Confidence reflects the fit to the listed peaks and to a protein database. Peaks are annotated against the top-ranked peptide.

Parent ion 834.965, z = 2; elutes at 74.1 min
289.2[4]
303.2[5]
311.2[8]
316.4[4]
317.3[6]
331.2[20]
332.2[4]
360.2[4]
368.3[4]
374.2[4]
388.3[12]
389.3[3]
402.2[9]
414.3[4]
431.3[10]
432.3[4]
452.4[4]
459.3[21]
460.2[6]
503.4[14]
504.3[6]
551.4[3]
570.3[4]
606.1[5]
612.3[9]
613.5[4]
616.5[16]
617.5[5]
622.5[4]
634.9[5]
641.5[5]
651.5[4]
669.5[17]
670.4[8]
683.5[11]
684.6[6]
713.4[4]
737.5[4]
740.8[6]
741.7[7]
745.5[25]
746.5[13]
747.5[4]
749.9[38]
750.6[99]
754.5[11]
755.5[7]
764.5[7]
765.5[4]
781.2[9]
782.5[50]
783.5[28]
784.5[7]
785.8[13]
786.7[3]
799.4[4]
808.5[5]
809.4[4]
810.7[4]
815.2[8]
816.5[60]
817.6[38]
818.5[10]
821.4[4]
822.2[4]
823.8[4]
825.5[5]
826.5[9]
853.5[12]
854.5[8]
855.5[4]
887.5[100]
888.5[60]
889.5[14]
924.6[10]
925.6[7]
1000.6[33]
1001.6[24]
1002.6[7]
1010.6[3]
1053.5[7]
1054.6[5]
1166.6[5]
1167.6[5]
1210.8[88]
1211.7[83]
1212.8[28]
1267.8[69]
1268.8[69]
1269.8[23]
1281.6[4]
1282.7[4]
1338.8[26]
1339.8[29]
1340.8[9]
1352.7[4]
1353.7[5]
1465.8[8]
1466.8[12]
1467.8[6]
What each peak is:
mz,ion
303.2,a3+
317.3,y3+
331.2,b3+
374.2,a4+
388.3,y4+
389.3,y4+ isotope
402.2,b4+
431.3,a5+
459.3,b5+
460.2,b5+ isotope
503.4,y5+
504.3,y5+ isotope
616.5,y6+
617.5,y6+ isotope
641.5,a7+
651.5,b7-H2O+
669.5,b7+
670.4,b7+ isotope
745.5,y7+
746.5,y7+ isotope
749.9,y15++
754.5,a8+
764.5,b8-H2O+
765.5,b8-H2O+ isotope
782.5,b8+
783.5,b8+ isotope
785.8,y16++
799.4,y8-NH3+
816.5,y8+
817.6,y8+ isotope
825.5,a9+
853.5,b9+
854.5,b9+ isotope
887.5,y9+
888.5,y9+ isotope
924.6,b10+
925.6,b10+ isotope
1000.6,y10+
1001.6,y10+ isotope
1053.5,b11+
1054.6,b11+ isotope
1166.6,b12+
1210.8,y12+
1211.7,y12+ isotope
1267.8,y13+
1268.8,y13+ isotope
1281.6,b13+
1338.8,y14+
1352.7,b14+
1353.7,b14+ isotope
1465.8,b15+
ID: VAC[Carbamidomethyl]AGPLLAAELDALGK (0.99)
Modifications: carbamidomethylation on C3
Elemental formula: C73H125N19O23S
Intensity explained: 71%
Bond coverage: 14 of 16
Observed mass: 1667.915 Da

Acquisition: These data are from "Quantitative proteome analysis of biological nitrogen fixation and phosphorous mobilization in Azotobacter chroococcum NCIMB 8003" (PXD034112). Proteolysis was carried out with trypsin. The spectra come from Orbitrap Fusion, and fragmentation was by CID. MS2 resolution: low (0.5 m/z tolerance).